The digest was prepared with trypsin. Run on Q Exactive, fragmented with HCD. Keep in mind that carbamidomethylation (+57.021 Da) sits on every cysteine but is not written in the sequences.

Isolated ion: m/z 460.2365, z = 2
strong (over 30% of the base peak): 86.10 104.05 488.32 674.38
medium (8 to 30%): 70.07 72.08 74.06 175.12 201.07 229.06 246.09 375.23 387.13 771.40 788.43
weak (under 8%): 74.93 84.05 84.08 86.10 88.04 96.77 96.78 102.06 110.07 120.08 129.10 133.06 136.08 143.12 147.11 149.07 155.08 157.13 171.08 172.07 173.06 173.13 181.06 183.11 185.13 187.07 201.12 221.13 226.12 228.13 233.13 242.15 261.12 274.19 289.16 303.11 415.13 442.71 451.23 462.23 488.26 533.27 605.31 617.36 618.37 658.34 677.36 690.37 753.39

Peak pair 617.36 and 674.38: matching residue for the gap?
gap=57.02; residue=glycine (G); residue mass=57.02

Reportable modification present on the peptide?
No.

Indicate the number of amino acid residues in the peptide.
A total of 8 residues.

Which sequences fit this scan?
MNGEITVR
P(correct): 99%
Other possibilities: none in contention

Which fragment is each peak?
{"72.08": "V immonium", "74.06": "T immonium", "84.05": "E-H2O immonium", "86.10": "L/I immonium", "102.06": "E immonium", "104.05": "M immonium", "172.07": "int NG", "173.13": "int TV-CO", "175.12": "y1", "183.11": "int TV-H2O", "187.07": "int GE", "201.12": "int TV", "229.06": "b2-NH3", "246.09": "b2", "274.19": "y2", "303.11": "b3", "375.23": "y3", "415.13": "b4-NH3", "451.23": "parent-H2O^2", "488.32": "y4", "617.36": "y5", "674.38": "y6", "771.40": "y7-NH3", "788.43": "y7"}

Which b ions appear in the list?
b2 and b3.

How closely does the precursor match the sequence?
The calculated m/z equals 460.2369; accordingly, the error equals -0.9 ppm.

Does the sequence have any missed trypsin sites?
None present.

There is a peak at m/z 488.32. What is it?
The annotation at m/z 488.32 is y4, which stands for the last 4 residues (ITVR), charge 1+.